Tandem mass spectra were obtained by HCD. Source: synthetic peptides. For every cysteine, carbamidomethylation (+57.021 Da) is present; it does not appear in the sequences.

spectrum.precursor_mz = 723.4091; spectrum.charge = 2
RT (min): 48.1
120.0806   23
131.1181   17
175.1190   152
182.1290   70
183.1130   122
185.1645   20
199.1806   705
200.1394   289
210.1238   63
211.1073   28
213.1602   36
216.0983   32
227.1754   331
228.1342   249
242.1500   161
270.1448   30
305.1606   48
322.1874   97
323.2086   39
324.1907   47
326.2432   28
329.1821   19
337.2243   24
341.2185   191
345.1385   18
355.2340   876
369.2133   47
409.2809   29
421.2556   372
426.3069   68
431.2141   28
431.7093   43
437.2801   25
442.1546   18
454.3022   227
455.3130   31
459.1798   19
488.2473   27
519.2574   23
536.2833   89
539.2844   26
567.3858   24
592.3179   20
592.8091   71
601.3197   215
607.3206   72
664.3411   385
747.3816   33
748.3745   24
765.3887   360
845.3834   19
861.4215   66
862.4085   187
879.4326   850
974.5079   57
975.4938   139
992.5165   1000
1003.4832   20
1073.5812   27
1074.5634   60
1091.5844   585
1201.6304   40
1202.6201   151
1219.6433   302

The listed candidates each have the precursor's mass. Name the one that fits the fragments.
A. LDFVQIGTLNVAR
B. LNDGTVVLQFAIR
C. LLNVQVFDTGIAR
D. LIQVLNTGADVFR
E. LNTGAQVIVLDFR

Choice D, LIQVLNTGADVFR. Compare the matched b and y ions: 1 for A, 2 for B, 4 for C, 15 for D and 4 for E.

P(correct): 0.99
Ion assignments: 175.12 (y1) | 322.19 (y2) | 421.26 (y3) | 536.28 (y4) | 607.32 (y5) | 664.34 (y6) | 765.39 (y7) | 879.43 (y8) | 992.52 (y9) | 1091.58 (y10) | 1219.64 (y11) | 227.18 (b2) | 355.23 (b3) | 454.30 (b4) | 567.39 (b5) | 305.16 (y2-NH3) | 519.26 (y4-NH3) | 747.38 (y7-H2O) | 861.42 (y8-H2O) | 862.41 (y8-NH3) | 431.21 (y8-H2O^2) | 431.71 (y8-NH3^2) | 974.51 (y9-H2O) | 975.49 (y9-NH3) | 488.25 (y9-NH3^2) | 1073.58 (y10-H2O) | 1074.56 (y10-NH3) | 1201.63 (y11-H2O) | 1202.62 (y11-NH3) | 601.32 (y11-H2O^2) | 337.22 (b3-H2O) | 437.28 (b4-NH3) | 199.18 (a2) | 426.31 (a4) | 185.16 (internal VL-CO) | 200.14 (internal QV-CO) | 213.16 (internal VL) | 216.10 (internal NT) | 228.13 (internal QV) | 242.15 (internal IQ) | 329.18 (internal LNT) | 341.22 (internal IQV) | 345.14 (internal TGAD) | 120.08 (F immonium)